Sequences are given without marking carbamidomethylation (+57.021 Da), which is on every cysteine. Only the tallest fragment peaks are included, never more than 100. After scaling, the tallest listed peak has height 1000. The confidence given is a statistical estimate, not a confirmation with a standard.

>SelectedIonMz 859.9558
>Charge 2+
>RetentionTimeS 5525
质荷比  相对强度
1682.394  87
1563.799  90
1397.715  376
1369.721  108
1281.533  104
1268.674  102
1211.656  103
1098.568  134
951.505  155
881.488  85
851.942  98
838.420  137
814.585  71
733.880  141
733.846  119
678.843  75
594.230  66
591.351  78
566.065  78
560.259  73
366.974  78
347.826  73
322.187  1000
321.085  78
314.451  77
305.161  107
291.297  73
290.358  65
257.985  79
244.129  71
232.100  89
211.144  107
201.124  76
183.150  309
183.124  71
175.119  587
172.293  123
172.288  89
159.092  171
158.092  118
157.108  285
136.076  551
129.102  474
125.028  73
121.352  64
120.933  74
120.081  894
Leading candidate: RAQTAYFIFLGEFR [0.99]
Modifications: none | Calculated mass: 1717.8940 Da | Precursor mass error: +1.8 ppm | Matched intensity: 58% | Residues the ladder does not order: R1-F7
Interpreted peaks: Imm-F (120.081), Imm-Y (136.076), y(1)-H2O (157.108), y(1)-NH3 (158.092), y(1) (175.119), y(2)-NH3 (305.161), y(2) (322.187), b(7) (838.420), y(7) (881.488), b(8) (951.505), b(9) (1098.568), b(10) (1211.656), b(11) (1268.674), a(12) (1369.721), b(12) (1397.715)

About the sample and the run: The protein sample was treated with trypsin for digestion. Spectra from Q Exactive.